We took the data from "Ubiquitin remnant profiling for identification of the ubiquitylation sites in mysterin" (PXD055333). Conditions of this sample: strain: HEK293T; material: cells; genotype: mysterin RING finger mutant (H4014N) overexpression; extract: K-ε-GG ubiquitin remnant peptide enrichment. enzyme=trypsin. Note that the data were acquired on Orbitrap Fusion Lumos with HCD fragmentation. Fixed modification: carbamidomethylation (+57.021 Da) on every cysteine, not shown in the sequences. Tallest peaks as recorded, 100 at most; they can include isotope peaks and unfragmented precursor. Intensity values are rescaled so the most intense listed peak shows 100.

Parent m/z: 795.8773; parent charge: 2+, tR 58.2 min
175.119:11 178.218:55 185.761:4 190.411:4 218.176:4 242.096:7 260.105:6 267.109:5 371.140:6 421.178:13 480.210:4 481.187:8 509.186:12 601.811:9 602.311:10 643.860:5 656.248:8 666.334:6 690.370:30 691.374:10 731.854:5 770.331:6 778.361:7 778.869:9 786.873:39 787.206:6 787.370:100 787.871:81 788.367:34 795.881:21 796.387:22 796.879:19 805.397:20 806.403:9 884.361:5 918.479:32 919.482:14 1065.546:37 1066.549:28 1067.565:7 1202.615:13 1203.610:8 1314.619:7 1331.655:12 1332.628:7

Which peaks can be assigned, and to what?
175.119 is y1; 242.096 is b2-H2O; 260.105 is b2; 267.109 is int(EH); 371.140 is b3-H2O; 509.186 is b4-NH3; 601.811 is y8²⁺; 602.311 is y8²⁺ isotope; 656.248 is b5-NH3; 666.334 is y9²⁺; 690.370 is y4; 691.374 is y4 isotope; 731.854 is y10²⁺; 786.873 is p-H2O²⁺; 787.370 is p-NH3²⁺; 787.871 is p-NH3²⁺ isotope; 788.367 is p-NH3²⁺ 2nd isotope; 795.881 is p²⁺; 796.387 is p²⁺ isotope; 805.397 is y5; 806.403 is y5 isotope; 884.361 is b7-NH3; 918.479 is y6; 919.482 is y6 isotope; 1065.546 is y7; 1066.549 is y7 isotope; 1202.615 is y8; 1203.610 is y8 isotope; 1314.619 is y9-NH3; 1331.655 is y9

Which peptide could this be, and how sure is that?
QMEHFLDSWK(gg)R
Estimated probability: 99%
Alternative assignments: none

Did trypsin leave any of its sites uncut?
None were missed.

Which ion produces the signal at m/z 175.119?
Identity of m/z 175.119: y1 - the last residue (R), charge 1+.